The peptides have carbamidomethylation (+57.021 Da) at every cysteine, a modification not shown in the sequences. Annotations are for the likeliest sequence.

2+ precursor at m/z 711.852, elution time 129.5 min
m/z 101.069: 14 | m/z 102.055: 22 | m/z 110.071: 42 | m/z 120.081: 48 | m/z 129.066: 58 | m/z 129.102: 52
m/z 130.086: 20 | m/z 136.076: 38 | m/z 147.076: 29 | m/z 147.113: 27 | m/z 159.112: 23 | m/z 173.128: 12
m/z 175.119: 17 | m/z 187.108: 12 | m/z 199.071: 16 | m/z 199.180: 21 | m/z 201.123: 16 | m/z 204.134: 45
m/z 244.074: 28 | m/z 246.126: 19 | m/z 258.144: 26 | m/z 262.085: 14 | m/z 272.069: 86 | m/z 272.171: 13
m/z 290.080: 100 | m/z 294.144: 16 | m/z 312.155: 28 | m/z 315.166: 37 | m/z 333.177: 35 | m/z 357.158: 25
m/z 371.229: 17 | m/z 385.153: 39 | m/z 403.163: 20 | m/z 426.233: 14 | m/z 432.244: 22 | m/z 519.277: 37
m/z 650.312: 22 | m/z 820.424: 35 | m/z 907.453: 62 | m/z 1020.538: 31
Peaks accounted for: 147.113: y1, 204.134: y2, 333.177: y3, 432.244: y4, 519.277: y5, 650.312: y6, 820.424: y8, 907.453: y9, 1020.538: y10, 290.080: b2, 403.163: b3, 129.102: y1-H2O, 130.086: y1-NH3, 187.108: y2-NH3, 315.166: y3-H2O, 272.069: b2-H2O, 385.153: b3-H2O, 102.055: a1, 262.085: a2, 173.128: internal LS-CO, 201.123: internal LS, 258.144: internal LSG, 371.229: internal ILSG
Plausible peptides:
1) ECILSGLMSVEGK - 99%
Matched intensity: 64% | Bonds covered: 10 of 12 | Species: Schistosoma mansoni | Order taken from the database: E1-C2, G6-L7

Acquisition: Taxon: Schistosoma mansoni. Conditions of this sample: material: male head; time: adult, 45 days after mouse infection; sex: male. Enzyme: trypsin.